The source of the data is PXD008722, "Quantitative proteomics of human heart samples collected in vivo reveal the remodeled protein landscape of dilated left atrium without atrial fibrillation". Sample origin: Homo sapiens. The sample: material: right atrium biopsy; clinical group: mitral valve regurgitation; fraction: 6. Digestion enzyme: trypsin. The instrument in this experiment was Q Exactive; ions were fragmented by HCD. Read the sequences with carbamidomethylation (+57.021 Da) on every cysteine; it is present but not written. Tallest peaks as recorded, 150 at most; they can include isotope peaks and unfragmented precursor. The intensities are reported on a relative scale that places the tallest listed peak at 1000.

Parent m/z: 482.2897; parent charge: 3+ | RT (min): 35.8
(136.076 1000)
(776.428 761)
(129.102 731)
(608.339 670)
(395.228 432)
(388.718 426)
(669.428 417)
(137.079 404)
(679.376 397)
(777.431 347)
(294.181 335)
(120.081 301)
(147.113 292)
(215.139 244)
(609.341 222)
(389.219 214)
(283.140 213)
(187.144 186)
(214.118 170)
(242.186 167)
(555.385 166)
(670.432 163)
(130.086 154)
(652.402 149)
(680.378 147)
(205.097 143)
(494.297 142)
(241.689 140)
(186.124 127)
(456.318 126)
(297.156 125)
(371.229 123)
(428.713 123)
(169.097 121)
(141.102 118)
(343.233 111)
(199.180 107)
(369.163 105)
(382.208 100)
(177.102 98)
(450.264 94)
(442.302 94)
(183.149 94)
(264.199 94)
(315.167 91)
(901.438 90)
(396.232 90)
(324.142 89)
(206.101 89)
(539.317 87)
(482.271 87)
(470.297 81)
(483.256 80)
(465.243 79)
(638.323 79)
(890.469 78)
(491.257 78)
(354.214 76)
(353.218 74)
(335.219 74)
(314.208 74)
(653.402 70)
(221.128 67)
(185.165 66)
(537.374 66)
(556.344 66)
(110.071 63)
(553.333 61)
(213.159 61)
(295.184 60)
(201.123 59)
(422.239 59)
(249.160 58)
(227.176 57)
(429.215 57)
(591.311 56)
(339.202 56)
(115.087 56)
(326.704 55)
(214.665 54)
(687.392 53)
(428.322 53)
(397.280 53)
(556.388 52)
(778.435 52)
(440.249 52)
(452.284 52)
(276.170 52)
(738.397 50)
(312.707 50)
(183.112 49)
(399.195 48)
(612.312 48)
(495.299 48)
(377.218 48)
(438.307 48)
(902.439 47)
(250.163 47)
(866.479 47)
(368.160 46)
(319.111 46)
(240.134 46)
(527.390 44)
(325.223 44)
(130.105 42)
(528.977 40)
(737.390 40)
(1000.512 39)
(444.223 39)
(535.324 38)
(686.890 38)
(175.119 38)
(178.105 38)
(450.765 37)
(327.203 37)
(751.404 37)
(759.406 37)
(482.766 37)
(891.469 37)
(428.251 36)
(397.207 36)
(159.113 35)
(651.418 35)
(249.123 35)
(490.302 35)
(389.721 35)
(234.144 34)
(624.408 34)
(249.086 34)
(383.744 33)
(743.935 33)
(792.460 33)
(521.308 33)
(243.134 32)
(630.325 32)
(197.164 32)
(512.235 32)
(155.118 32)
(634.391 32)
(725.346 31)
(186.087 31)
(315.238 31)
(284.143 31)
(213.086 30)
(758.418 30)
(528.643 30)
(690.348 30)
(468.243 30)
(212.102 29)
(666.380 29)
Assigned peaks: imm(F) 120.081; y1-H2O 129.102; y1-NH3 130.086; y1-H2O iso1 130.105; int(PA-CO) 141.102; y1 147.113; int(PA) 169.097; int(VT-H2O) 183.112; int(LV-CO) 185.165; int(AN) 186.087; int(VN-CO) 186.124; int(TL-CO) 187.144; int(VT) 201.123; int(NP) 212.102; int(LV) 213.159; int(VN) 214.118; int(TL) 215.139; int(TF-CO) 221.128; b2 242.186; int(TF) 249.123; y2-H2O 276.170; int(NPA) 283.140; int(NPA) iso1 284.143; y2 294.181; y2 iso1 295.184; int(NVT-H2O) 297.156; int(TLV) 314.208; int(NVT) 315.167; a3 315.238; b3-H2O 325.223; b6-NH3++ 326.704; int(LVN) 327.203; b6++ 335.219; b3 343.233; y3-H2O 377.218; int(VNPA) 382.208; b7++ 383.744; y7++ 388.718; y7++ iso1 389.219; y7++ iso2 389.721; y3 395.228; y3 iso1 396.232; int(TLVN) 428.251; a4 428.322; b4-H2O 438.307; int(KTLV) 442.302; b4 456.318; int(PANVT) 483.256; y4 494.297; y4 iso1 495.299; a5 527.390; b5-H2O 537.374; b5 555.385; b5 iso1 556.388; y5-NH3 591.311; y5 608.339; y5 iso1 609.341; int(PANVTF) 630.325; b6-H2O 651.418; b6-NH3 652.402; b6-NH3 iso1 653.402; y12++ 666.380; b6 669.428; b6 iso1 670.432; y6 679.376; y6 iso1 680.378; y7-H2O 758.418; y7-NH3 759.406; y7 776.428; y7 iso1 777.431; y7 iso2 778.435; y8 890.469; y8 iso1 891.469
Proposed peptide: LKTLVNPANVTFK
P(correct): 0.99
Alternatives: -
Modifications: none; Molecular formula: C67H113N17O18; Monoisotopic mass: 1443.8449 Da; Error: +1.6 ppm; Matched intensity: 65%; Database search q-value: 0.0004; From protein: Acyl-protein thioesterase 1 (LYPLA1, O75608); Protein positions: 189-201; Species: Homo sapiens; Neutral mass: 1443.847 Da